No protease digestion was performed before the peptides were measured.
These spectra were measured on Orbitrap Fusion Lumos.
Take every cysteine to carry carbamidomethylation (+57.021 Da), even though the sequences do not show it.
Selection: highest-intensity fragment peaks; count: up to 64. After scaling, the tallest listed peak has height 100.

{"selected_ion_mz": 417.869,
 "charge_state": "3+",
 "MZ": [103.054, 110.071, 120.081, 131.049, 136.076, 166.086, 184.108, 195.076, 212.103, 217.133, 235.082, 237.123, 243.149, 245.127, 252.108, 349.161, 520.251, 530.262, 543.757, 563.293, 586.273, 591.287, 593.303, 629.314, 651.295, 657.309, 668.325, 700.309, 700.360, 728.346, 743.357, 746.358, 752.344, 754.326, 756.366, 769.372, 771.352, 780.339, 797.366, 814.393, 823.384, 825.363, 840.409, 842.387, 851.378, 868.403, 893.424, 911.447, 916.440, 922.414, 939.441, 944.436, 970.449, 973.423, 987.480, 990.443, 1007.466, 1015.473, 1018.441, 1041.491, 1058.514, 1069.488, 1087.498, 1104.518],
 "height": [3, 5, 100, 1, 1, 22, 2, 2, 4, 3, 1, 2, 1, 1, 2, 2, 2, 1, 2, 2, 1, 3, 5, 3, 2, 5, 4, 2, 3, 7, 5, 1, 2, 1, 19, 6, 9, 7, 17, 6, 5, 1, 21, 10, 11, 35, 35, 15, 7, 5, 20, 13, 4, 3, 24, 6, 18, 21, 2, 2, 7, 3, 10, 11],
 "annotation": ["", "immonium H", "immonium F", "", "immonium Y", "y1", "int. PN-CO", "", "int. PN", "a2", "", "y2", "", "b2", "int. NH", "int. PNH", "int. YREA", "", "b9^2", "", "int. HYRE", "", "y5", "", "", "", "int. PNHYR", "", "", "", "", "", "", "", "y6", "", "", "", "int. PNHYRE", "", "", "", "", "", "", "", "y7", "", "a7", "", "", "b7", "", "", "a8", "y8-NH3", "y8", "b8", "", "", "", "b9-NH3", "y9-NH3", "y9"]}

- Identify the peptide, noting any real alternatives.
  FPNHYREAAF (confident, 99%)

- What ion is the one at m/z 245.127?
  The identity of the m/z 245.127 peak is b2: the first 2 residues (FP), charge 1+.

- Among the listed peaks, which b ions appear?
  b2, b7, b8 and b9.